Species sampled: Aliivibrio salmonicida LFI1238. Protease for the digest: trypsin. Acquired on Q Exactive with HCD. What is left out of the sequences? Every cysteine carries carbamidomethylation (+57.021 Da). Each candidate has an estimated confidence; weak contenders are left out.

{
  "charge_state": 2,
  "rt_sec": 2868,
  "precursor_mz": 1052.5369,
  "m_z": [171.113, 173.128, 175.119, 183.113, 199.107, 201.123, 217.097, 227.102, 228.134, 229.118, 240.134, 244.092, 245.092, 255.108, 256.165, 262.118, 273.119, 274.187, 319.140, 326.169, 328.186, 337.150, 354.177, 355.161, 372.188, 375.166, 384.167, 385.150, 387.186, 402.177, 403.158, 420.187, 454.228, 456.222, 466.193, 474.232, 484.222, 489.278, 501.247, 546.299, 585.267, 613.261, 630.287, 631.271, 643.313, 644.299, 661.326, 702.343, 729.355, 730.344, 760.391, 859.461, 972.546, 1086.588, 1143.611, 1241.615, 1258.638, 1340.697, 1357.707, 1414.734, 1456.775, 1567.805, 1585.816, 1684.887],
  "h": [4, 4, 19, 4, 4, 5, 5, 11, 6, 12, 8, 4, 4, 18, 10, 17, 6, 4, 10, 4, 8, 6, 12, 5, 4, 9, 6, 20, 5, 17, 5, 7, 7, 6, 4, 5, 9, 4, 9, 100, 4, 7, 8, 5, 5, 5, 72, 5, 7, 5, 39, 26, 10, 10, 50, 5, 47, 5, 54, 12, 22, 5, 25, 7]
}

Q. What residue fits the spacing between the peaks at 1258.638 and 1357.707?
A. Delta = 99.069; match: valine (V) (residue mass 99.068).

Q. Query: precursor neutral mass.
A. 2103.059 Da, the result of (m/z minus 1.00728) times 2.

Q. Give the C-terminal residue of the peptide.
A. Arginine, i.e. R.

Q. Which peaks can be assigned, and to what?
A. y1 +R (175.119), y2 +V (274.187), y4 +NT (489.278), y5 +G (546.299), y6 +N(+0.98) (661.326), y7 +V (760.391), y8 +V (859.461), y9 +L (972.546), y10 +N (1086.588), y11 +G (1143.611), y12 +D (1258.638), y13 +V (1357.707), y14 +V (1456.775), y15 +E (1585.816), y16 +V (1684.887), b2 +FN (262.118), b3 +G (319.140), b4 +T (420.187), y6-H2O (643.313), y6-NH3 (644.299), y12-NH3 (1241.615), y15-H2O (1567.805), b2-NH3 (245.092), b4-H2O (402.177), b4-NH3 (403.158), b5-H2O (501.247), b6-H2O (630.287), b6-NH3 (631.271), b7-H2O (729.355), b7-NH3 (730.344), internal TV-CO (173.128), internal TV-H2O (183.113), internal TV (201.123), internal NL (228.134), internal VE (229.118), internal NGT-H2O (255.108), internal NGT (273.119), internal VEV (328.186), internal NGTV (372.188), internal GTVE (387.186)

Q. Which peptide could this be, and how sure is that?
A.
1. FNGTVEVVDGNLVVN(+0.98)GNTVR [0.99]

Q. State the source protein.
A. Glyceraldehyde-3-phosphate dehydrogenase (gap, B6ENP0), residues 54 to 73.